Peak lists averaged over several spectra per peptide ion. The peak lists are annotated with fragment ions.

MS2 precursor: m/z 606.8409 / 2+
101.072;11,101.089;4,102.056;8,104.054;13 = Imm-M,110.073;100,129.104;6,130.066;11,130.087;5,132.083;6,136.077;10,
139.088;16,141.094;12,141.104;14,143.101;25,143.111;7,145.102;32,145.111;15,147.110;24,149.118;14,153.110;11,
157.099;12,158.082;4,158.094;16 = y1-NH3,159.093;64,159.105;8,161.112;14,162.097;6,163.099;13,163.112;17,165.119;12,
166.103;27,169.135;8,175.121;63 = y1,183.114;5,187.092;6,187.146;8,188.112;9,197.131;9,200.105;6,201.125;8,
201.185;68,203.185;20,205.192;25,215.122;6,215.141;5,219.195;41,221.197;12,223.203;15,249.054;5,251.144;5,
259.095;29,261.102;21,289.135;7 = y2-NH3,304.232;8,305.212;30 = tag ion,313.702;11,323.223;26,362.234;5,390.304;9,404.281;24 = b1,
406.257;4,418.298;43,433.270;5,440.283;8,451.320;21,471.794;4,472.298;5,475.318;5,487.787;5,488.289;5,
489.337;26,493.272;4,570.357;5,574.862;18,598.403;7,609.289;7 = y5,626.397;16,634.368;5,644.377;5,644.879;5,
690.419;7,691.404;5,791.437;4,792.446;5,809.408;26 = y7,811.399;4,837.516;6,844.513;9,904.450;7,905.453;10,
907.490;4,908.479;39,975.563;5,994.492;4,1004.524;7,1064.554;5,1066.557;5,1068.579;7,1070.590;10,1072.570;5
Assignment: (itraq8)-VSLTMAMR
P(correct): 90%
Modifications: an iTRAQ 8-plex tag on the N-terminus
Calculated mass: 1211.6673 Da
Intensity explained: 13%
Backbone bonds with an ion: 3 of 7
Protein's organism: Escherichia coli
Order not fixed by the main ion series: S2-L3, T4-M7

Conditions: In terms of species, the sample is from Escherichia coli. Tandem mass spectra were obtained by HCD.